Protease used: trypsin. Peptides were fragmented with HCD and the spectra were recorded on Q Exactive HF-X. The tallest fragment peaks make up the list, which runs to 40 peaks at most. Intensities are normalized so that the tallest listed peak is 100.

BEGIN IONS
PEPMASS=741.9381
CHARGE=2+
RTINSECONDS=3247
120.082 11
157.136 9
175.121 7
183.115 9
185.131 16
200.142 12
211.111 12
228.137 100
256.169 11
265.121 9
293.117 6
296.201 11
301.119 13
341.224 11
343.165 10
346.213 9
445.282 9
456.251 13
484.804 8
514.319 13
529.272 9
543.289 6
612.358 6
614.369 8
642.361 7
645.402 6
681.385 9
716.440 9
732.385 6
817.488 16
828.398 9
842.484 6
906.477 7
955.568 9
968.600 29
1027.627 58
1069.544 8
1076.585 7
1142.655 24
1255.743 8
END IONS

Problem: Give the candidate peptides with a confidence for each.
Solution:
* LNIDPLTATVVAQK 0.99

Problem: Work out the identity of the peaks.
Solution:
200.142 → a(2)
211.111 → b(2)-NH3
228.137 → b(2)
341.224 → b(3)
343.165 → int(NID)
346.213 → y(3)
445.282 → y(4)
456.251 → b(4)
514.319 → y(10)^2+
645.402 → y(6)
716.440 → y(7)
817.488 → y(8)
1027.627 → y(10)
1142.655 → y(11)
1255.743 → y(12)
Probably co-isolated: ISDNVIDLPGVVSR/2 at m/z 742.42, with y(1) 175.121, b(5) 529.272, y(6) 614.369, y(8) 842.484, y(9) 955.568